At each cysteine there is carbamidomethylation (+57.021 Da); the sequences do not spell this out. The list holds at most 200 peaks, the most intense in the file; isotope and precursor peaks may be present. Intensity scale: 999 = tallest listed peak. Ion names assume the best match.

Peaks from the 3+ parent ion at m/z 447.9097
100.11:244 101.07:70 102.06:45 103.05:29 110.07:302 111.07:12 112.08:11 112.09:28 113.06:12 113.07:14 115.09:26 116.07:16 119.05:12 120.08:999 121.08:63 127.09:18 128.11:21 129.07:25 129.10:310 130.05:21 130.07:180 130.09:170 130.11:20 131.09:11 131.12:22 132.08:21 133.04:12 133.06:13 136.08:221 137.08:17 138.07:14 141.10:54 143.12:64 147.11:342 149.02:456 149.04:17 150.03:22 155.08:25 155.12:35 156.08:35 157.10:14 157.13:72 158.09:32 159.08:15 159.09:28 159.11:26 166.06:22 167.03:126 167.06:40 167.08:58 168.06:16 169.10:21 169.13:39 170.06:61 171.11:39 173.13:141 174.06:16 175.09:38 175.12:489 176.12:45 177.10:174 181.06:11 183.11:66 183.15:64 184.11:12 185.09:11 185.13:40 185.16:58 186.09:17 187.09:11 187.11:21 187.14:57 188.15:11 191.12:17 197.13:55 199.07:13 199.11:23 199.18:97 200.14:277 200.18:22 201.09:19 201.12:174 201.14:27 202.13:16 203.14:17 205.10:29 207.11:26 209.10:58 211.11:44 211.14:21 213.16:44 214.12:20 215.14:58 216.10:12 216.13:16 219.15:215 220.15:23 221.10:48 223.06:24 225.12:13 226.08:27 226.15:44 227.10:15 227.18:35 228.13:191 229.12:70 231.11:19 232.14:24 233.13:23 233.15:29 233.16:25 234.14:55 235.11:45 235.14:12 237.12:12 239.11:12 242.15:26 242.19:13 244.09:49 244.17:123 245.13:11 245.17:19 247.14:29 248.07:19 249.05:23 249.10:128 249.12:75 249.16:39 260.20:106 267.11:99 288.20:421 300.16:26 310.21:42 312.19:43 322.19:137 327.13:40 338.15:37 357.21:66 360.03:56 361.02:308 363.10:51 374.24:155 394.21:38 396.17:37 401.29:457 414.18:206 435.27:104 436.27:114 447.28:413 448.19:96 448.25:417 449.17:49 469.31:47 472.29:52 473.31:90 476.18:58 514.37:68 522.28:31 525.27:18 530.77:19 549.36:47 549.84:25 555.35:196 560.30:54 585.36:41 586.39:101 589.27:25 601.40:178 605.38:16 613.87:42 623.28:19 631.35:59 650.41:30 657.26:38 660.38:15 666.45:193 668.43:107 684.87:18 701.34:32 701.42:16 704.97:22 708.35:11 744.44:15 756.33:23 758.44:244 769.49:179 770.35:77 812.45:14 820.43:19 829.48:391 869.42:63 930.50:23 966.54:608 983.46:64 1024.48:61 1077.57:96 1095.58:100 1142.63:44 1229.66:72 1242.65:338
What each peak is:
y1 +K: 147.11
y2 +L: 260.20
y3 +N: 374.24
y4 +V: 473.31
y5 +L: 586.39
y6 +D: 701.42
y7 +G: 758.44
y8 +A: 829.48
y9 +H: 966.54
y10 +E: 1095.58
y11 +F: 1242.65
b2 +VF: 247.14
b7: 756.33
b8 +L: 869.42
y1-H2O: 129.10
y1-NH3: 130.09
y2-H2O: 242.19
y3-NH3: 357.21
y8-NH3: 812.45
y10-H2O: 1077.57
a2: 219.15
internal-AGD: 244.09
internal-EHA: 338.15
internal-FEH-H2O: 396.17
internal-FEH: 414.18
imm E: 102.06
imm H: 110.07
imm F: 120.08
imm H iso1: 111.07
imm F iso1: 121.08
y1-NH3 iso1: 131.09
a2 iso1: 220.15
Sequence: VFEHAGDLVNLK
Confidence in the match: 99%
Calculated monoisotopic mass: 1340.7089 Da
Order not shown by the fragments: none

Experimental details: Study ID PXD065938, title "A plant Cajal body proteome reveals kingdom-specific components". The sample was obtained from Nicotiana benthamiana. Conditions of this sample: material: leaf; extract: streptavidin-enriched biotinylated proteins; treatment: biotin labelling; method: Q Exactive HF, top7; pooled peak list. The sample was digested using trypsin. Fragments with a clear isotope pattern were recalculated as singly charged ions.